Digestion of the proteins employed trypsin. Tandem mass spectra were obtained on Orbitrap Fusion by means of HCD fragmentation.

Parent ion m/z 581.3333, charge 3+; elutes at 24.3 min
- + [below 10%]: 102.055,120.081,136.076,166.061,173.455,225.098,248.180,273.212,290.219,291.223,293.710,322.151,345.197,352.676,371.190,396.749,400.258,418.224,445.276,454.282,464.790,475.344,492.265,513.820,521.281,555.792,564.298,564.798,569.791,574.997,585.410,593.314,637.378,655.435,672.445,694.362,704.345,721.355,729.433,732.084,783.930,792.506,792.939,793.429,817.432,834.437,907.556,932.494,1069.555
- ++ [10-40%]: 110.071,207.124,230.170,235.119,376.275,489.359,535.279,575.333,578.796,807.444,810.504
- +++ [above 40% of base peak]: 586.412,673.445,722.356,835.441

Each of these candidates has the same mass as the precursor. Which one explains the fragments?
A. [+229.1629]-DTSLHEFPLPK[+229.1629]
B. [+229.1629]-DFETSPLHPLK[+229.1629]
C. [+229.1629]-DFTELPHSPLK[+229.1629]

Pick C, [+229.1629]-DFTELPHSPLK[+229.1629]. Compare the matched b and y ions: 5 for A, 8 for B and 17 for C.

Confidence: near certain
Matched peaks: {"102.055": "E immonium", "110.071": "H immonium", "120.081": "F immonium", "207.124": "PH-CO internal", "225.098": "HS internal", "230.170": "whole tag", "235.119": "PH internal", "293.710": "y3^2", "322.151": "PHS internal", "345.197": "b1", "376.275": "y1", "396.749": "y5-H2O^2", "445.276": "y6-H2O^2", "454.282": "y6^2", "489.359": "y2", "492.265": "b2", "535.279": "b7^2", "569.791": "b8-H2O^2", "575.333": "prec-H2O^3", "578.796": "b8^2", "586.412": "y3", "593.314": "b3", "655.435": "y4-H2O", "673.445": "y4", "694.362": "a4", "704.345": "b4-H2O", "722.356": "b4", "807.444": "a5", "810.504": "y5", "817.432": "b5-H2O", "835.441": "b5", "907.556": "y6", "932.494": "b6", "1069.555": "b7"}